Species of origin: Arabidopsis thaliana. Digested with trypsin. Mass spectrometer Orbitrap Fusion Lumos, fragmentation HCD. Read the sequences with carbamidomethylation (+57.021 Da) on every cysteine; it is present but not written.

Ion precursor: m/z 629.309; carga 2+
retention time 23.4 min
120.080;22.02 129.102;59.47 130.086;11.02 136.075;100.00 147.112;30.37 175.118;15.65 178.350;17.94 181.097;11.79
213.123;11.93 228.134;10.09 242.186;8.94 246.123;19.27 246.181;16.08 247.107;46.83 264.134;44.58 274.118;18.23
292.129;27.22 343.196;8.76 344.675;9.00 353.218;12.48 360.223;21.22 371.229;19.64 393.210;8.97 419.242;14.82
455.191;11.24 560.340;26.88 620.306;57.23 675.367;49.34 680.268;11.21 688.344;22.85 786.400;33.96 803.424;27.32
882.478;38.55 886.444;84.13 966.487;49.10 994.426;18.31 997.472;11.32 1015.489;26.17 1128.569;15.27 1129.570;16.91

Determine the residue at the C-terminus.
Residue: lysine (K).

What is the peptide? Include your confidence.
QYYQDSLNVK (confidence 99%)

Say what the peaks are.
y1-H2O at 129.102, y1-NH3 at 130.086, immonium Y at 136.075, y1 at 147.112, int LN at 228.134, y2 at 246.181, a2 at 264.134, b2-H2O at 274.118, b2 at 292.129, y3-NH3 at 343.196, y3 at 360.223, y7-H2O++ at 393.210, b3 at 455.191, y5 at 560.340, p-H2O++ at 620.306, y6 at 675.367, b5-H2O at 680.268, y7-NH3 at 786.400, y7 at 803.424, y8 at 966.487, b8-H2O at 994.426

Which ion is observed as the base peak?
Ion: immonium Y. m/z: 136.075. Corresponds to the immonium ion of tyrosine.

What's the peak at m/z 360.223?
The annotation at m/z 360.223 is y3, which stands for the last 3 residues (NVK), charge 1+.

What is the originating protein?
(thale cress) hypothetical protein (AT9943_LOCUS17657, A0A7G2F3V5), residues 151 to 160 (shared; other genes: 9).